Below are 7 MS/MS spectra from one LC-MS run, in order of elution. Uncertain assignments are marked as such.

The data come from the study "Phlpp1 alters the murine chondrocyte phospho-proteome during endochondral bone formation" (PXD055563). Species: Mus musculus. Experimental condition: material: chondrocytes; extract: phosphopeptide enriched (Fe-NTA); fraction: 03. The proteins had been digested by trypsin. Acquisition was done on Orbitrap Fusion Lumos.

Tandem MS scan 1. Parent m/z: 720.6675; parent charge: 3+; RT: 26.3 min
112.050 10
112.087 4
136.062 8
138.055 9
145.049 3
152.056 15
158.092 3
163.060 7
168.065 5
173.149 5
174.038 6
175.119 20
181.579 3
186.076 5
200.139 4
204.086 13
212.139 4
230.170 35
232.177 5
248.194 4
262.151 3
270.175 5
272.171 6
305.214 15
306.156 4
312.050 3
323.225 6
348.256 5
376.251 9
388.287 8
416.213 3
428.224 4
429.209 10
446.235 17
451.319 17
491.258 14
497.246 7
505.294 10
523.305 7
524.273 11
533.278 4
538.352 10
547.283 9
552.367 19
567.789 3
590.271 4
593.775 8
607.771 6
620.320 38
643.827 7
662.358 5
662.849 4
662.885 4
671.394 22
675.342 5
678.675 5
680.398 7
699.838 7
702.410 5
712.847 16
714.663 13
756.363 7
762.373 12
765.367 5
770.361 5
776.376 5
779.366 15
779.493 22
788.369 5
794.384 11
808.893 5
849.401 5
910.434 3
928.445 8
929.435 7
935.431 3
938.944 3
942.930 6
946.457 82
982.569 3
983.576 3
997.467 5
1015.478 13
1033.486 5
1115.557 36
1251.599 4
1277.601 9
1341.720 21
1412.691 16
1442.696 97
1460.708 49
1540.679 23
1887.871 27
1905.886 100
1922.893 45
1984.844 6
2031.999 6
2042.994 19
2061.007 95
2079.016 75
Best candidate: [+304.2071]-AEN[+0.9840]S[+79.9663]SPRSPSSQTPSSR, 0.90
Mods: a TMTpro tag on the N-terminus, deamidation on N3 and phosphorylation on S4
Precursor neutral mass: 2158.981 Da
Identified fragments: {"175.119": "y1", "262.151": "y2", "446.235": "y4", "547.283": "y5", "675.342": "y6", "762.373": "y7", "849.401": "y8", "946.457": "y9", "1033.486": "y10", "643.827": "y12^2", "1540.679": "y14", "376.251": "b1", "505.294": "b2", "620.320": "b3", "607.771": "b8^2", "158.092": "y1-NH3", "428.224": "y4-H2O", "429.209": "y4-NH3", "928.445": "y9-H2O", "929.435": "y9-NH3", "1015.478": "y10-H2O", "1442.696": "y14-H3PO4", "779.366": "y15-H3PO4^2", "776.376": "b5-H3PO4", "808.893": "b13-H3PO4^2", "348.256": "a1", "714.663": "parent-H2O^3", "112.087": "imm(R-NH3)", "305.214": "intact tag"}

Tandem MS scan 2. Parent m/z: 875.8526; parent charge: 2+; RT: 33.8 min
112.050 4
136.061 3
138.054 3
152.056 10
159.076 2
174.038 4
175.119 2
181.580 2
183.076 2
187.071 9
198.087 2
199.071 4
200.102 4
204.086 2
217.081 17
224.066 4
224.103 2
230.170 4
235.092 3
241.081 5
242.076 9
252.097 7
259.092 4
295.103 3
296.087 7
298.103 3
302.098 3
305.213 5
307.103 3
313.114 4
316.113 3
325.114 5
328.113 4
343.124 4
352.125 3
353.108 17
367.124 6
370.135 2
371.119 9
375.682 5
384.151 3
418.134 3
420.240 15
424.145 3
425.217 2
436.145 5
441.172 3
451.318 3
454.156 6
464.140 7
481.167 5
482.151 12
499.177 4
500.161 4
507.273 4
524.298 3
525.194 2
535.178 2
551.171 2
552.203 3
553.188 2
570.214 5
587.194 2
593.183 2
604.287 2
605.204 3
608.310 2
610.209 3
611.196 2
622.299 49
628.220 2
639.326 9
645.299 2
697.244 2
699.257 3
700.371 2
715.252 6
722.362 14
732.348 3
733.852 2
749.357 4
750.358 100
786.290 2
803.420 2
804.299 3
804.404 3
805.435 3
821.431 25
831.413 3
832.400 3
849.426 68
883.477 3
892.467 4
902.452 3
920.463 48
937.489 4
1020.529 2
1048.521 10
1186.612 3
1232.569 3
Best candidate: [+304.2071]-DSDQVAQS[+79.9663]DGEES, 0.98
Mods: a TMTpro tag on the N-terminus and phosphorylation on S8
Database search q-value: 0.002
Precursor neutral mass: 1749.691 Da
Identified fragments: {"235.092": "y2", "420.240": "b1", "507.273": "b2", "622.299": "b3", "750.358": "b4", "849.426": "b5", "920.463": "b6", "1048.521": "b7", "217.081": "y2-H2O", "605.204": "y6-H3PO4", "804.299": "y8-H3PO4", "604.287": "b3-H2O", "732.348": "b4-H2O", "831.413": "b5-H2O", "832.400": "b5-NH3", "902.452": "b6-H2O", "1232.569": "b9-H3PO4", "722.362": "a4", "821.431": "a5", "892.467": "a6", "1020.529": "a7", "159.076": "int GE-CO", "187.071": "int GE", "200.102": "int AQ", "241.081": "int EE-H2O", "259.092": "int EE", "298.103": "int GEE-H2O", "302.098": "int DGE", "316.113": "int GEE", "305.213": "intact tag"}

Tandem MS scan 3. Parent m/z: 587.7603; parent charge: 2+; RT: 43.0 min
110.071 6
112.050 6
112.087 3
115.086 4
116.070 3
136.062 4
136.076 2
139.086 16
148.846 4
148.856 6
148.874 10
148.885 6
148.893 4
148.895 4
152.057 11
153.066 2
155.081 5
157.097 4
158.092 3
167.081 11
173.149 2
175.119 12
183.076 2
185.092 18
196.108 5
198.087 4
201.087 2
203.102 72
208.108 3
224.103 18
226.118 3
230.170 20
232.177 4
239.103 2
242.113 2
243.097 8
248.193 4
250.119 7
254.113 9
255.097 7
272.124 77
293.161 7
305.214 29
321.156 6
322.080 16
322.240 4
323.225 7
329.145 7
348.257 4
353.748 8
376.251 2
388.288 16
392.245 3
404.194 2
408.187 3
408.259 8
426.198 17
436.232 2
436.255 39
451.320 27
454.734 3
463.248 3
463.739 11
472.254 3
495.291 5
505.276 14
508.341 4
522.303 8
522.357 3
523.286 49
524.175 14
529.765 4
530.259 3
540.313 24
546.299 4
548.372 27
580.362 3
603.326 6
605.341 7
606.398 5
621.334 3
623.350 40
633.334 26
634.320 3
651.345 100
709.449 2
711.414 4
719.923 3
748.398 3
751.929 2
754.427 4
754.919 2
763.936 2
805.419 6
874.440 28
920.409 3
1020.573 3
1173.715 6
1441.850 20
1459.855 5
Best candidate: [+304.2071]-MSQPGS[+79.9663]PS, 0.99
Mods: a TMTpro tag on the N-terminus and phosphorylation on S6
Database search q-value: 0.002
Precursor neutral mass: 1173.506 Da
Identified fragments: {"203.102": "y2", "524.175": "y5", "436.255": "b1", "523.286": "b2", "651.345": "b3", "748.398": "b4", "805.419": "b5", "185.092": "y2-H2O", "272.124": "y3-H3PO4", "329.145": "y4-H3PO4", "426.198": "y5-H3PO4", "505.276": "b2-H2O", "633.334": "b3-H2O", "634.320": "b3-NH3", "874.440": "b6-H3PO4", "408.259": "a1", "495.291": "a2", "623.350": "a3", "155.081": "int PG", "226.118": "int QP", "322.080": "int PGS[+79.9663]", "305.214": "intact tag"}

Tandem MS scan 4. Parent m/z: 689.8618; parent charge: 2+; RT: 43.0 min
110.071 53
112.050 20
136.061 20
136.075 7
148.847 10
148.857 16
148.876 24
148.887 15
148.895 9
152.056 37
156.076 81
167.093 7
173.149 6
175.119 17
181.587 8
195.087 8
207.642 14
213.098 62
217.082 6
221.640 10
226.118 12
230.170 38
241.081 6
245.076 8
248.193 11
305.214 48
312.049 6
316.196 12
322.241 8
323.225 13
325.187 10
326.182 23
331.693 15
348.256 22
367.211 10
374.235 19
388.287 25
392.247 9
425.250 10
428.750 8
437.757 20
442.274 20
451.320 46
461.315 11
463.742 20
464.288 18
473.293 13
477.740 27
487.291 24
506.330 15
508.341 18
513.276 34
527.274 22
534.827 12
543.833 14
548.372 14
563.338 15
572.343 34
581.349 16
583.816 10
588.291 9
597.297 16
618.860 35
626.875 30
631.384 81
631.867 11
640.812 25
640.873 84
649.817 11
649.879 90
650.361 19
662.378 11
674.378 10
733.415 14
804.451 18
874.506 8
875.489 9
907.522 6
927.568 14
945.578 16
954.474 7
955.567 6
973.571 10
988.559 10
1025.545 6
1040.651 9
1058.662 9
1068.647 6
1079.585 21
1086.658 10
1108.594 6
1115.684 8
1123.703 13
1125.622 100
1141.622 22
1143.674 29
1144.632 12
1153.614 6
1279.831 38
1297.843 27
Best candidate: [+304.2071]-RTS[+79.9663]PQVLGH, 0.80; alternatively [+304.2071]-RT[+79.9663]SPQVLGH, 0.20
Precursor neutral mass: 1377.709 Da
Identified fragments (top candidate): {"156.076": "y1", "213.098": "y2", "326.182": "y3", "425.250": "y4", "650.361": "y6", "461.315": "b1", "954.474": "b5", "477.740": "b5^2", "527.274": "b6^2", "583.816": "b7^2", "195.087": "y2-H2O", "631.384": "b3-H3PO4", "428.750": "b5-H3PO4^2", "955.567": "b6-H3PO4", "1068.647": "b7-H3PO4", "534.827": "b7-H3PO4^2", "563.338": "b8-H3PO4^2", "640.873": "parent-H3PO4^2", "325.187": "int PQV", "110.071": "imm(H)", "305.214": "intact tag"}

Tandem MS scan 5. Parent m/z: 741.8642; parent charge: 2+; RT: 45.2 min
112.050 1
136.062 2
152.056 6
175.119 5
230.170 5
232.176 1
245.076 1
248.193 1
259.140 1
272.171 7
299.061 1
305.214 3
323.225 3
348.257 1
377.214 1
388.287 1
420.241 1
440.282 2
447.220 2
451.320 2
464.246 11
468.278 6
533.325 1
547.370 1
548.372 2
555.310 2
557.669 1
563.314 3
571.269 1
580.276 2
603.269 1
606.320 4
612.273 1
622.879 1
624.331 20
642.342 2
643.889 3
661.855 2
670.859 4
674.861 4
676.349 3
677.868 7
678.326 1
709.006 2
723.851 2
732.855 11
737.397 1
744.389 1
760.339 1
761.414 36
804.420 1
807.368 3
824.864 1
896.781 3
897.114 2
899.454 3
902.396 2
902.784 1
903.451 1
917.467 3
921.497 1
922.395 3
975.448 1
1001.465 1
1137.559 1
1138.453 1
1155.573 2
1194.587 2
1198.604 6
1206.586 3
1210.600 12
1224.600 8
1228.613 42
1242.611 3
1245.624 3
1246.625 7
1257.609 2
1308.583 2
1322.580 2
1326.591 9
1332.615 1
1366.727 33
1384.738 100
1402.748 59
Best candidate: [+304.2071]-YSS[+79.9663]PTVSTTR, 0.99
Mods: a TMTpro tag on the N-terminus and phosphorylation on S3
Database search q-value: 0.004
Precursor neutral mass: 1481.714 Da
Identified fragments: {"175.119": "y1", "377.214": "y3", "464.246": "y4", "563.314": "y5", "761.414": "y7", "468.278": "b1", "555.310": "b2", "259.140": "y2-NH3", "447.220": "y4-NH3", "744.389": "y7-NH3", "917.467": "y9-H3PO4", "624.331": "b3-H3PO4", "902.396": "b5-H2O", "921.497": "b6-H3PO4", "1001.465": "b6-H2O", "440.282": "a1", "732.855": "parent-H2O^2", "305.214": "intact tag"}

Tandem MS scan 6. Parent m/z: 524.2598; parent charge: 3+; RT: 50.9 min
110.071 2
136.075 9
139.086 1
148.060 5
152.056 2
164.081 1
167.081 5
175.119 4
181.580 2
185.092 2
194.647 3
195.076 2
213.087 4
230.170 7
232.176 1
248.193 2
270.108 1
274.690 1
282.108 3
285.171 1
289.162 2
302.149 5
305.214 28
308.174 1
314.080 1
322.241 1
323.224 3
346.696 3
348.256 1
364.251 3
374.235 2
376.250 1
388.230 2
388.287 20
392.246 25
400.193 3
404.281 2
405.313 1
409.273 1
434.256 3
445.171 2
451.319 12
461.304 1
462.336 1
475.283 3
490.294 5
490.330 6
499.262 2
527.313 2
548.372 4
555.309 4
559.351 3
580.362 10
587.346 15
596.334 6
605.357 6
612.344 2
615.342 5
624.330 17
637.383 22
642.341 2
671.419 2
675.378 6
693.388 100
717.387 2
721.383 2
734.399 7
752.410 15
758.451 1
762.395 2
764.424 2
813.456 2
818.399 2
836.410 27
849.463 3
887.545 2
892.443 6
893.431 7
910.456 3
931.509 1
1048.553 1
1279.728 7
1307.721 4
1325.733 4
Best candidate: [+304.2071]-SYS[+79.9663]PDGK[+304.2071]E, 0.99
Mods: a TMTpro tag on the N-terminus, phosphorylation on S3 and a TMTpro tag on K7
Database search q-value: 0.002
Precursor neutral mass: 1569.758 Da
Identified fragments: {"148.060": "y1", "580.362": "y2", "637.383": "y3", "752.410": "y4", "849.463": "y5", "392.246": "b1", "555.309": "b2", "734.399": "y4-H2O", "624.330": "b3-H3PO4", "721.383": "b4-H3PO4", "836.410": "b5-H3PO4", "893.431": "b6-H3PO4", "1325.733": "b7-H3PO4", "364.251": "a1", "527.313": "a2", "270.108": "int PDG", "605.357": "int DGK[+304.2071]", "136.075": "imm(Y)", "305.214": "intact tag"}

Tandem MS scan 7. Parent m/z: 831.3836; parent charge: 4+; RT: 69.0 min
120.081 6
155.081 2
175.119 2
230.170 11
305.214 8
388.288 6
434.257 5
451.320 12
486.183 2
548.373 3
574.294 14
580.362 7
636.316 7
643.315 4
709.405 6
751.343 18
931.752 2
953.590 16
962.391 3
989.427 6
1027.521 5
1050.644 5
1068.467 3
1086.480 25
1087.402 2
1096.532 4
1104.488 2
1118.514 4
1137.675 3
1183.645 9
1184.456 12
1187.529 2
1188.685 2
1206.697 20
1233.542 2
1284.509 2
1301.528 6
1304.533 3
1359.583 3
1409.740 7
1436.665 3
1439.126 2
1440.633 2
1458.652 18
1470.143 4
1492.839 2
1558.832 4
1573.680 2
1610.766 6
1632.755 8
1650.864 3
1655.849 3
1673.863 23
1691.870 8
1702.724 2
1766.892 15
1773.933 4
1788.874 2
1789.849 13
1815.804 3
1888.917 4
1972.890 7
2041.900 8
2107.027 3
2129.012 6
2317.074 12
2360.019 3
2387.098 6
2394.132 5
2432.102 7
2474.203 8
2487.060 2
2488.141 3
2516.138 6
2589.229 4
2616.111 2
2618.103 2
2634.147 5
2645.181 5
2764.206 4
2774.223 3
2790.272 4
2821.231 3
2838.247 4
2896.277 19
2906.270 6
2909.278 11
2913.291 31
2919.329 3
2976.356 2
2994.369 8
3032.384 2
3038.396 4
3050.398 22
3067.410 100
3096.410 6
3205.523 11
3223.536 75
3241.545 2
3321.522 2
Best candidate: [+304.2071]-SK[+304.2071]EPSS[+79.9663]PGTDDVFTPGSSDS[+79.9663]PSSQR at M+2, 0.70; alternatively [+304.2071]-SK[+304.2071]EPSS[+79.9663]PGTDDVFTPGSS[+79.9663]DSPSSQR at M+2, 0.05; alternatively [+304.2071]-SK[+304.2071]EPSS[+79.9663]PGTDDVFTPGS[+79.9663]SDSPSSQR at M+2, 0.05
Precursor neutral mass: 3321.505 Da (M+2 peak)
Identified fragments (top candidate): {"175.119": "y1", "574.294": "y5", "1087.402": "y10", "1184.456": "y11", "953.590": "b3", "1050.644": "b4", "1137.675": "b5", "1789.849": "b11", "1888.917": "b12", "1573.680": "b24^2", "643.315": "y6-H3PO4", "989.427": "y10-H3PO4", "1086.480": "y11-H3PO4", "1187.529": "y12-H3PO4", "1206.697": "b6-H3PO4", "1691.870": "b11-H3PO4", "2913.291": "b22-H2O", "486.183": "int PGTDD", "120.081": "imm(F)", "305.214": "intact tag"}